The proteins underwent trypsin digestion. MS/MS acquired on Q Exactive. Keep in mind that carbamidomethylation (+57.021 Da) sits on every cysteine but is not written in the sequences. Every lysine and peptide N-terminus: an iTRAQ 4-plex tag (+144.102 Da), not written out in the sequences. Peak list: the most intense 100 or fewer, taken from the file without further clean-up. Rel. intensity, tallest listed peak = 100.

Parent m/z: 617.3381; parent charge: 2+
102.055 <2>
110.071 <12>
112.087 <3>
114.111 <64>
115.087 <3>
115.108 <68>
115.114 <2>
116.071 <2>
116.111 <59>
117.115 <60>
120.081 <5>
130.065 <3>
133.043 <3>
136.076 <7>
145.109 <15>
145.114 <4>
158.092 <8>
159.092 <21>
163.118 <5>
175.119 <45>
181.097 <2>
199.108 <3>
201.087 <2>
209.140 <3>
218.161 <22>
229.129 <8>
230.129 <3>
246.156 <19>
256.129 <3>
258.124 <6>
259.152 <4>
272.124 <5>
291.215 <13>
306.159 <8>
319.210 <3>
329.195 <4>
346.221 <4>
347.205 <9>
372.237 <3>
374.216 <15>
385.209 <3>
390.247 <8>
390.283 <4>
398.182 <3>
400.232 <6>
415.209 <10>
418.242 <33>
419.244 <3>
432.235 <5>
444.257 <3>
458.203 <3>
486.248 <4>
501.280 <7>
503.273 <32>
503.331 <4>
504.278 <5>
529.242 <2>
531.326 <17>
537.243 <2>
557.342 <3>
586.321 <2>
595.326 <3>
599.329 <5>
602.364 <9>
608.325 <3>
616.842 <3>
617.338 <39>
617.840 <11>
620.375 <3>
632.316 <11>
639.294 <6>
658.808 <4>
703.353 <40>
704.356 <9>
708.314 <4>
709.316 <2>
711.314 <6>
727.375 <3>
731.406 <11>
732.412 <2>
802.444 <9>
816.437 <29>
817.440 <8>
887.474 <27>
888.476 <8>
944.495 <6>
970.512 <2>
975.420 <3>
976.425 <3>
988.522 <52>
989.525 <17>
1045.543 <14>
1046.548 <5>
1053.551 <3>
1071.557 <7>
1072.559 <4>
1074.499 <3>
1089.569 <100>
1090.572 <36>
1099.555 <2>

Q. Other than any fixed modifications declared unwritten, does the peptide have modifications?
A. Negative.

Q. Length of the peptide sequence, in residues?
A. Length: 10 residues.

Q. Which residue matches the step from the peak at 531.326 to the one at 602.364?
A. Observed 71.038, residue mass 71.037, matched to alanine (A).

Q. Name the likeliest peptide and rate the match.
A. TTAIAEAWAR, 0.99

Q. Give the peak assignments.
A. 102.055 -> immonium E; 112.087 -> immonium R-NH3; 114.111 -> reporter; 115.108 -> reporter; 115.114 -> reporter; 116.111 -> reporter; 117.115 -> reporter; 145.109 -> intact tag; 158.092 -> y1-NH3; 159.092 -> immonium W; 175.119 -> y1; 201.087 -> AE internal; 218.161 -> a1; 229.129 -> y2-NH3; 230.129 -> AW-CO internal; 246.156 -> b1; 258.124 -> AW internal; 272.124 -> AEA internal; 319.210 -> a2; 329.195 -> b2-H2O; 347.205 -> b2; 385.209 -> AIAE internal; 390.247 -> a3; 400.232 -> b3-H2O; 415.209 -> y3-NH3; 418.242 -> b3; 419.244 -> b3 iso1; 432.235 -> y3; 458.203 -> AEAW internal; 486.248 -> y4-NH3; 503.273 -> y4; 503.331 -> a4; 504.278 -> y4 iso1; 531.326 -> b4; 602.364 -> b5; 617.338 -> precursor++; 617.840 -> precursor++ iso1; 632.316 -> y5; 703.353 -> y6; 704.356 -> y6 iso1; 731.406 -> b6; 732.412 -> b6 iso1; 802.444 -> b7; 816.437 -> y7; 817.440 -> y7 iso1; 887.474 -> y8; 888.476 -> y8 iso1; 970.512 -> b8-H2O; 988.522 -> b8; 989.525 -> b8 iso1